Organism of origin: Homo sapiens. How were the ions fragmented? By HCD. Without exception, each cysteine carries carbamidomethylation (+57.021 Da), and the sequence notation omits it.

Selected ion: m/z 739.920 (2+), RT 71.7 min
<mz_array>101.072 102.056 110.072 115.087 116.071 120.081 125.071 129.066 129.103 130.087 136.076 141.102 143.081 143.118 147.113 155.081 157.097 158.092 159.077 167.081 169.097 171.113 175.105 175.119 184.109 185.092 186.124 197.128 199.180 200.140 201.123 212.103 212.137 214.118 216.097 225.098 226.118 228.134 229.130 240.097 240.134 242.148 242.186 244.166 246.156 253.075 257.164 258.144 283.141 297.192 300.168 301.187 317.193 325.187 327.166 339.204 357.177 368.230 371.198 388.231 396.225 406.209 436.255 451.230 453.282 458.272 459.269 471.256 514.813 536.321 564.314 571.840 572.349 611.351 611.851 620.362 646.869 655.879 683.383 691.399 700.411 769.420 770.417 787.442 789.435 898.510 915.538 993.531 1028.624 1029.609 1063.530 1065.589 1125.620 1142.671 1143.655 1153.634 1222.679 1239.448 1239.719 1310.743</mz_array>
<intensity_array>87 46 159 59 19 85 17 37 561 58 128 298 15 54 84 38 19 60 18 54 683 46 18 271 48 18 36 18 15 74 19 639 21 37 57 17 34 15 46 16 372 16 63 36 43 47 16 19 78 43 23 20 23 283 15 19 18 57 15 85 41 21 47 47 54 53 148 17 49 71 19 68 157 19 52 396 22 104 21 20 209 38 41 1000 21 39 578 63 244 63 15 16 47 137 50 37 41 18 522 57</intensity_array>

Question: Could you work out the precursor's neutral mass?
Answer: The value is 1477.825 Da, the product of (m/z − 1.00728) and 2.

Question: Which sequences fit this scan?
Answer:
1) PAAPNLKSQLAAAAR [90%]

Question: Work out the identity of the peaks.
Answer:
* 101.072 = Q immonium
* 115.087 = int AA-28
* 141.102 = a2
* 143.081 = int AA
* 158.092 = y1-17
* 169.097 = b2
* 175.119 = y1
* 184.109 = int PN-28
* 200.140 = int NL-28
* 212.103 = int PN
* 212.137 = a3
* 214.118 = int AAA
* 216.097 = int SQ
* 228.134 = int NL
* 229.130 = y2-17
* 240.134 = b3
* 242.148 = int QL
* 242.186 = int LK
* 246.156 = y2
* 283.141 = int APN
* 300.168 = y3-17
* 317.193 = y3
* 325.187 = int PNL
* 388.231 = y4
* 396.225 = int APNL
* 451.230 = b5
* 453.282 = int PNLK
* 458.272 = y9(2+)
* 459.269 = y5
* 514.813 = y10(2+)
* 536.321 = a6
* 564.314 = b6
* 571.840 = y11(2+)
* 572.349 = y6
* 611.351 = y12-18(2+)
* 611.851 = y12-17(2+)
* 620.362 = y12(2+)
* 646.869 = y13-18(2+)
* 655.879 = y13(2+)
* 683.383 = y7-17
* 691.399 = y14(2+)
* 700.411 = y7
* 770.417 = y8-17
* 787.442 = y8
* 898.510 = y9-17
* 915.538 = y9
* 1028.624 = y10
* 1142.671 = y11
* 1222.679 = y12-17
* 1239.719 = y12
* 1310.743 = y13

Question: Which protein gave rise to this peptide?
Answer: Talin-1 (TLN1, Q9Y490), residues 1326 to 1340.